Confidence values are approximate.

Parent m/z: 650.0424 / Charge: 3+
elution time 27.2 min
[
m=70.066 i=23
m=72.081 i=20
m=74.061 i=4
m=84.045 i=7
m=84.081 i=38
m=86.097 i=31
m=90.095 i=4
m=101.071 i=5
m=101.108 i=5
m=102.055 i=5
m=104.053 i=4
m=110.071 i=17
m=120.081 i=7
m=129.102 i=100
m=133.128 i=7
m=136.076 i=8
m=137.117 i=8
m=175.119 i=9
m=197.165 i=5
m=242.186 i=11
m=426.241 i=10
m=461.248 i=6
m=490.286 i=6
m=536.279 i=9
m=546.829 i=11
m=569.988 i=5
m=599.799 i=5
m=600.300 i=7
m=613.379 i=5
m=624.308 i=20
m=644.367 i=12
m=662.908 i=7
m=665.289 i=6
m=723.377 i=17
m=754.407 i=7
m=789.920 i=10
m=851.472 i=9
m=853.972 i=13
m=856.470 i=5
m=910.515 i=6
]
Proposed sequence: KLKAWNDIKKVYASQR
Confidence in the match: confident, 99%
Mods: none; Chemical formula: C89H146N26O23; Precursor mass error: -0.0 ppm; Backbone bonds with an ion: 11 of 15; From protein: Large ribosomal subunit protein uL4 (RPL4, P36578); Protein positions: 173-188; Species: Homo sapiens; Order not shown by the fragments: W5-D7, A13-Q15
Ions assigned:
175.119 → y1+
461.248 → y4+
624.308 → y5+
723.377 → y6+
851.472 → y7+
426.241 → y7++
490.286 → y8++
546.829 → y9++
754.407 → y12++
789.920 → y13++
853.972 → y14++
910.515 → y15++
242.186 → b2+
856.470 → b7+
613.379 → b10++
662.908 → b11++
101.108 → a1+
644.367 → prec-NH3+++
72.081 → immonium V
84.045 → immonium Q-NH3
84.081 → immonium K-NH3
86.097 → immonium L/I
101.071 → immonium Q
136.076 → immonium Y

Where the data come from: Sample species: Homo sapiens. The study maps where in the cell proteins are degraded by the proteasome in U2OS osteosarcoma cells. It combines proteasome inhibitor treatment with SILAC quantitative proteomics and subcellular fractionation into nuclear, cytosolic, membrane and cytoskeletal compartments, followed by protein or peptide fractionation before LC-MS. Experimental condition: strain: U2OS; material: cells; method: SILAC labelling, Q Exactive. The peptides result from digestion with trypsin. Fragmentation = HCD.